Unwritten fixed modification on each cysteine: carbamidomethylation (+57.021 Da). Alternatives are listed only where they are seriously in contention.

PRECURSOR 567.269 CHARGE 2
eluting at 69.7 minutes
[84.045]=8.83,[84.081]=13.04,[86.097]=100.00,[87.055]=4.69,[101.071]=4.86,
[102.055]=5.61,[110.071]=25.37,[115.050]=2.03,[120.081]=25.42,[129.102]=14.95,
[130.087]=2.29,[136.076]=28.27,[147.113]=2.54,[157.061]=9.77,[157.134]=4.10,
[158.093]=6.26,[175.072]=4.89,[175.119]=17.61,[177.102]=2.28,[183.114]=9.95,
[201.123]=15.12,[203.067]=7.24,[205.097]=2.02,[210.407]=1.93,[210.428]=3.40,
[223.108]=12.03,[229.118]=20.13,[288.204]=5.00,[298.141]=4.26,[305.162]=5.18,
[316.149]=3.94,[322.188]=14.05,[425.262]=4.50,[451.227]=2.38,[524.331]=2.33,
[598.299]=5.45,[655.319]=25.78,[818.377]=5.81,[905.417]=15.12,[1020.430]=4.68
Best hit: IDSYGFEFR
Confidence: very high
Mods: none; Chemical formula: C53H72N12O16; Calculated monoisotopic mass: 1132.5189 Da; Protein: Uncharacterized protein (BN1205_093740, B6KA39); Taxon: Toxoplasma gondii; Precursor neutral mass: 1132.523 Da
Ions assigned: 175.119 y1; 322.188 y2; 451.227 y3; 598.299 y4; 655.319 y5; 818.377 y6; 905.417 y7; 1020.430 y8; 229.118 b2; 316.149 b3; 158.093 y1-NH3; 305.162 y2-NH3; 298.141 b3-H2O; 201.123 a2; 175.072 int DS-CO; 177.102 int GF-CO; 203.067 int DS; 205.097 int GF; 84.045 imm E-H2O; 86.097 imm L/I; 102.055 imm E; 120.081 imm F; 136.076 imm Y

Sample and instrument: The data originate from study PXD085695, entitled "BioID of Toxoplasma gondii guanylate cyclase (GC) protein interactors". The sample originates from Toxoplasma gondii RH. Experimental condition: strain: RH; material: tachyzoites (purified from human foreskin fibroblasts); treatment: biotin 160 µM; time: 18 h; medium: D10 medium on human foreskin fibroblasts; extract: streptavidin pull-down of biotinylated proteins, on-bead trypsin digest. Cleavage enzyme: trypsin. These spectra were measured on Q Exactive.